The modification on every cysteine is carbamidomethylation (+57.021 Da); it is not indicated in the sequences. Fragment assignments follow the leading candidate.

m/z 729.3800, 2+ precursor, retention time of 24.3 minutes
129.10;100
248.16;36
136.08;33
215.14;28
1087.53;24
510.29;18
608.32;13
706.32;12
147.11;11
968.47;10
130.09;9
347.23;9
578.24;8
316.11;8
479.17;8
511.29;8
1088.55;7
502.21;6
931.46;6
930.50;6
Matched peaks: 129.10 is y1-H2O; 130.09 is y1-NH3; 136.08 is immonium Y; 147.11 is y1; 215.14 is a2; 248.16 is y2; 347.23 is y3; 510.29 is y4; 608.32 is y10^2; 931.46 is b8-NH3; 1087.53 is y9
Matches: {"EIKGEEYVYVTK": 0.99}
Theoretical neutral mass: 1456.7450 Da
Explained intensity: 80%
Bond coverage: 6 of 11
Protein: Glycine--tRNA ligase beta subunit (glyS, Q04JM8)
Residues: 108-119
Order not fixed by the main ion series: E1-I2, G4-V8

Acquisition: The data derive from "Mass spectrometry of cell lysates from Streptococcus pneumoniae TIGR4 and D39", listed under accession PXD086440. Species listed for the study: Streptococcus pneumoniae TIGR4 and Streptococcus pneumoniae D39. Sample conditions: strain: TIGR4; genotype: wild type; material: cell lysate; extract: size-exclusion fractions 4-5, >10 kDa, SDS-PAGE band. Digestion protease: trypsin. Mass spectrometer used: Q Exactive HF.